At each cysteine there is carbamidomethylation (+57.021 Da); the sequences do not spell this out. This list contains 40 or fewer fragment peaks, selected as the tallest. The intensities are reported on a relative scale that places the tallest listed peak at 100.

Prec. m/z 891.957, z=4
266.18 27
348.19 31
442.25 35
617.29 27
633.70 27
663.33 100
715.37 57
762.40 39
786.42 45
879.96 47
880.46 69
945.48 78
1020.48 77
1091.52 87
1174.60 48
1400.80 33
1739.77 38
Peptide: TLGTKPIAHIDHFTPEMLGTAELAEEVSLDGSGK
Chance of being right: 60%
Competing matches: none of these (confidence 40%)
Observed mass: 3563.799 Da
Peak assignments:
348.19 → y4
663.33 → y7
762.40 → y8
1020.48 → y10
1091.52 → y11
879.96 → b16++
945.48 → b17++
880.46 → b16++ iso1

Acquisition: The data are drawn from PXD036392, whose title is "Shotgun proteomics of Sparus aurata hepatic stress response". Source organism: Sparus aurata. Recorded for this sample: material: liver; trial: overcrowding; time: 54 days. Enzyme used for proteolysis: trypsin. The spectra were recorded on Q Exactive.